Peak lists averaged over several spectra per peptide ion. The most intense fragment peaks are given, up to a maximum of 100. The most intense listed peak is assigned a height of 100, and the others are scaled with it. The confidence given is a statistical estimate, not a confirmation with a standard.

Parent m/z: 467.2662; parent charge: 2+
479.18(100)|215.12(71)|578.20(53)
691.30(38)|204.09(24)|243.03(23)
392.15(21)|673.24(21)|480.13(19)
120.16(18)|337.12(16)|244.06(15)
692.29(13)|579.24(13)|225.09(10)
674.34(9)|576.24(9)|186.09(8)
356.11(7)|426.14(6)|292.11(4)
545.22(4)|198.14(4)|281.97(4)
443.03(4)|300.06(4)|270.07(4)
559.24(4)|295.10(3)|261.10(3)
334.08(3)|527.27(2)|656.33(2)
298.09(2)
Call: ELLVSTSGK - 0.99
Mods: none | Elemental formula: C40H72N10O15 | Calculated mass: 932.5179 Da | Order not shown by the fragments: E1-L2, T6-S7, G8-K9
Peak labels: 204.09 -> y2 +GK; 392.15 -> y4 +TS; 479.18 -> y5 +S; 578.20 -> y6 +V; 691.30 -> y7 +L; 243.03 -> b2 +EL; 356.11 -> b3 +L; 186.09 -> y2-H2O; 673.24 -> y7-H2O; 337.12 -> y7-H2O 2+; 225.09 -> b2-H2O; 215.12 -> a2; 480.13 -> y5 isotope; 579.24 -> y6 isotope; 692.29 -> y7 isotope

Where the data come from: Derived from Zea mays. Fragmentation = HCD. Fragment m/z values are accurate only to about 0.5.